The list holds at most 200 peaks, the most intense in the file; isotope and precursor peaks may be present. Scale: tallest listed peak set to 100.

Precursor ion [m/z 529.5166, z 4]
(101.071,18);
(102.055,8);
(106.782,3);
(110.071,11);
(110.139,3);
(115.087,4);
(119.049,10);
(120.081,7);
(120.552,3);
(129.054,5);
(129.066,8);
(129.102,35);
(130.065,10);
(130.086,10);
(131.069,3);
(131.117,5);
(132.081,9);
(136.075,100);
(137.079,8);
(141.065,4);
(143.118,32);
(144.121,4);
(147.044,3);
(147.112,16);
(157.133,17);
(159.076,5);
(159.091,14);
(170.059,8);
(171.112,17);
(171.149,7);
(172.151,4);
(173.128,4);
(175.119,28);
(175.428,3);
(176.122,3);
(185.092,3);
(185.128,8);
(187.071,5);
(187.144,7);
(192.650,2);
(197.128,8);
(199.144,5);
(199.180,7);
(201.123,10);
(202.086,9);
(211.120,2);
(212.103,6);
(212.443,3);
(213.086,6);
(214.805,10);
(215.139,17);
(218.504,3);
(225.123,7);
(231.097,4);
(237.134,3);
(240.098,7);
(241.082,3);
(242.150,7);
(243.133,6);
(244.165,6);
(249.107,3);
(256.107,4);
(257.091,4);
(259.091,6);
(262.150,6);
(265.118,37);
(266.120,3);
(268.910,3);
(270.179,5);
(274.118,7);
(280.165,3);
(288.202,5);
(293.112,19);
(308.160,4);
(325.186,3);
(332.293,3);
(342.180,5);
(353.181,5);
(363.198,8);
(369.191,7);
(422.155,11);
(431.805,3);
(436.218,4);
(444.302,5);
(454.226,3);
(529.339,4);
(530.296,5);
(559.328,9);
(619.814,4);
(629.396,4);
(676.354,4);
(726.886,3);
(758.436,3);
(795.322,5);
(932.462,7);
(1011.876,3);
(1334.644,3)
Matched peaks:
101.071 → Q immonium
102.055 → E immonium
110.071 → H immonium
136.075 → Y immonium
137.079 → Y immonium iso1
175.119 → y1
176.122 → y1 iso1
242.150 → int. LAG
265.118 → a2
266.120 → a2 iso1
280.165 → y4^2+
293.112 → b2
422.155 → b3
444.302 → y3
559.328 → y4
619.814 → y10^2+
676.354 → y11^2+
726.886 → y12^2+
Interpretation: YEELQTLAGK(glut)HGDDLRR
Probability correct: 0.65
Other candidates: anything else (0.35)
Precursor neutral mass: 2114.037 Da

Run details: Material from Mus musculus was analysed. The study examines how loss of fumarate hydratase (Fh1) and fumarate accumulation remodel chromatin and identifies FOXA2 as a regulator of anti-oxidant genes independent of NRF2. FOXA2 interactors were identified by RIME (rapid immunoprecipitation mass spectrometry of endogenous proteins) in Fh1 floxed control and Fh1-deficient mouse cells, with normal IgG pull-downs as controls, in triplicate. Conditions of this sample: strain: Fh1fl/fl cell line; material: cells; genotype: wild type (Fh1 floxed); time: 48 hours culture; extract: RIME immunoprecipitation, on-bead tryptic digest. Protease for the digest: trypsin. How were the spectra acquired? On Q Exactive HF, using HCD.